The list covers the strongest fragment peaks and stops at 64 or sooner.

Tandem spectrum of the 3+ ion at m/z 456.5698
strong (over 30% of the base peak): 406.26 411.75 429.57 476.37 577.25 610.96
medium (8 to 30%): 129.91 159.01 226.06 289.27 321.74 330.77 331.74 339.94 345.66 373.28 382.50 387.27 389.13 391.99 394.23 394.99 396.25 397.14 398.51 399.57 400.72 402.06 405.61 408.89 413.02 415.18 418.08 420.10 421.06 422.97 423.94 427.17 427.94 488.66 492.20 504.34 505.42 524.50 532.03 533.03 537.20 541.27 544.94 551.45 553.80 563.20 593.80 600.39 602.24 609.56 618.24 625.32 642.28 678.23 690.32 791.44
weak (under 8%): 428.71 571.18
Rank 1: DKFLWTTSQKN (99%)
PTMs: none
Explained intensity: 25%
Bonds covered: 5 of 10
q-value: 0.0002
Source protein: La protein homolog (sla1, P87058)
Neutral mass: 1366.688 Da
Order not fixed by the main ion series: D1-L4, Q9-N11
Peaks accounted for:
* 577.25 = y5
* 476.37 = y4
* 504.34 = b4
* 396.25 = b6^2
* 690.32 = b5
* 345.66 = b5^2
* 389.13 = y3
* 339.94 = y6^2
* 226.06 = b2-H2O
* 289.27 = y5^2
* 159.01 = immonium W
* 678.23 = y6
* 791.44 = b6

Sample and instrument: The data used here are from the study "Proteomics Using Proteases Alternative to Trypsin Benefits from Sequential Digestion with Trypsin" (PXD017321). Organism: Schizosaccharomyces pombe OY26. Experimental condition: strain: oy26; material: whole cell lysate; extract: in-gel digest with AspN. Digestion was done with Asp-N. Precursors were fragmented using CID; instrument: LTQ Orbitrap Elite. MS2 resolution: low (0.5 m/z tolerance).